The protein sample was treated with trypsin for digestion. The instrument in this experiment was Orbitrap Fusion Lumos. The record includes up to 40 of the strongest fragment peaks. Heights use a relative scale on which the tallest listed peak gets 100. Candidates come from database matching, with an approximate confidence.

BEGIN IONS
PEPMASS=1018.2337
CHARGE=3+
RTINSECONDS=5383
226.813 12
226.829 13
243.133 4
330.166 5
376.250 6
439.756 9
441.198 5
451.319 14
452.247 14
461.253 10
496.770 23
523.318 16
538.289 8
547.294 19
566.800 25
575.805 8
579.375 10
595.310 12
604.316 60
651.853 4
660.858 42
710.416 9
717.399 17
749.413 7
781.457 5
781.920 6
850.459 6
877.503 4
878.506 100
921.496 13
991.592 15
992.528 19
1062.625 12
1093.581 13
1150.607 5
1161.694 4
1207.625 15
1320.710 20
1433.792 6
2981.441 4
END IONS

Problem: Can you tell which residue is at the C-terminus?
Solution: Lysine, i.e. K.

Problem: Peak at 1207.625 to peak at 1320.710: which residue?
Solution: That is a gap of 113.085, so it matches leucine or isoleucine (L/I) (residue mass 113.084).

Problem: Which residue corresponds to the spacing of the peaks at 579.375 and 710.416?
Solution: Subtraction gives 131.041, which matches the residue mass of methionine (M) (131.040).

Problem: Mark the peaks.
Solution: 243.133 internal IE, 330.166 internal IES, 376.250 b1, 439.756 y5^2, 451.319 y1, 523.318 b2, 579.375 y2, 710.416 y3, 749.413 b4, 781.457 y4, 850.459 b5, 878.506 y5, 921.496 b6, 991.592 y6, 992.528 b7, 1062.625 y7, 1093.581 b8, 1150.607 b9, 1161.694 y8, 1207.625 b10, 1320.710 b11, 1433.792 b12

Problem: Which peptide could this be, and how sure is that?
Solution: (tmtpro)-AFPETAATGGIIESELVAIPAMQK(tmtpro)
Confidence: 99%
Alternative assignments: none found

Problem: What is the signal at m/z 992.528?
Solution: For m/z 992.528, the assignment is b7: the first 7 residues (AFPETAA), charge 1+.

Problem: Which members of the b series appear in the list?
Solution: b1, b2, b4, b5, b6, b7, b8, b9, b10, b11 and b12.